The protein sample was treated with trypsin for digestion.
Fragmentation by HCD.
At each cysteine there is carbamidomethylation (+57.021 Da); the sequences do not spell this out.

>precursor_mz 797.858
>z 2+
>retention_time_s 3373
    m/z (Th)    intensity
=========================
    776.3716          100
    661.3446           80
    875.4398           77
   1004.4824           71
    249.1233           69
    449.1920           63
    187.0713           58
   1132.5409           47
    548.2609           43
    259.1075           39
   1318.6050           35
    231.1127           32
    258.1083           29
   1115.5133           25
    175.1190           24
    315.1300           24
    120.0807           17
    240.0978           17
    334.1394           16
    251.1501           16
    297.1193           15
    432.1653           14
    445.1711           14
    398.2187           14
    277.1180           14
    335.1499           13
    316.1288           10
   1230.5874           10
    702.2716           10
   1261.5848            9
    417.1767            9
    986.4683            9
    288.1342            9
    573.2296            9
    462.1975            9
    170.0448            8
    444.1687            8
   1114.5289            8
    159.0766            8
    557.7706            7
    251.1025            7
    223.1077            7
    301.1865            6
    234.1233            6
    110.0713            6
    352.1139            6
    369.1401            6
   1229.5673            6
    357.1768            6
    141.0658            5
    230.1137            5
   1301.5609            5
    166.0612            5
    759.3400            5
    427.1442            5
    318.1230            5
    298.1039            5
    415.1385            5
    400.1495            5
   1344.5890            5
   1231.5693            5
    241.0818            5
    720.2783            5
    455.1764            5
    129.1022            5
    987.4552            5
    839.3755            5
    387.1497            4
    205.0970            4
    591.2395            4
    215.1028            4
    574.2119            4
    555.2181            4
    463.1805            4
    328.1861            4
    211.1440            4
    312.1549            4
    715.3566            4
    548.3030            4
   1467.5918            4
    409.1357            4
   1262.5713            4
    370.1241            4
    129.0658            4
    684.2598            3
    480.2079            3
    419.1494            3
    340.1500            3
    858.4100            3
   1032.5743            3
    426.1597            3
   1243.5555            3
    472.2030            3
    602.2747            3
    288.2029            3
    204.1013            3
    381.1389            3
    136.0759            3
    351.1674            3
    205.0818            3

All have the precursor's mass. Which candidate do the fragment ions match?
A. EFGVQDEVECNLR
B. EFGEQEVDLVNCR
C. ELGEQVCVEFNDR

(B)
Matches (b and y ions) = 6 for A, 16 for B and 1 for C.

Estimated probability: 90%
Assignments:
* 776.3716 = y6
* 661.3446 = y5
* 875.4398 = y7
* 1004.4824 = y8
* 249.1233 = a2
* 449.1920 = y3
* 187.0713 = internal GE
* 1132.5409 = y9
* 548.2609 = y4
* 259.1075 = b2-H2O
* 1318.6050 = y11
* 258.1083 = internal EQ
* 1115.5133 = y9-NH3
* 175.1190 = y1
* 315.1300 = internal GEQ
* 120.0807 = imm. F
* 240.0978 = internal EQ-H2O
* 334.1394 = b3
* 297.1193 = internal GEQ-H2O
* 432.1653 = y3-NH3
* 445.1711 = b4-H2O
* 277.1180 = b2
* 335.1499 = y2
* 316.1288 = b3-H2O
* 702.2716 = b6-H2O
* 1261.5848 = y10
* 986.4683 = y8-H2O
* 573.2296 = b5-H2O
* 462.1975 = internal FGEQ
* 444.1687 = internal GEQE
* 1114.5289 = y9-H2O
* 159.0766 = internal GE-CO
* 557.7706 = y9-H2O^2
* 369.1401 = internal EQE-H2O
* 357.1768 = internal QEV
* 230.1137 = internal EQ-CO
* 759.3400 = y6-NH3
* 318.1230 = y2-NH3
* 720.2783 = b6
* 987.4552 = y8-NH3
* 387.1497 = internal EQE
* 205.0970 = internal FG
* 591.2395 = b5
* 215.1028 = internal VD
* 574.2119 = b5-NH3
* 463.1805 = b4
* 328.1861 = internal VDL
* 858.4100 = y7-NH3
* 1243.5555 = b11-NH3
* 472.2030 = internal QEVD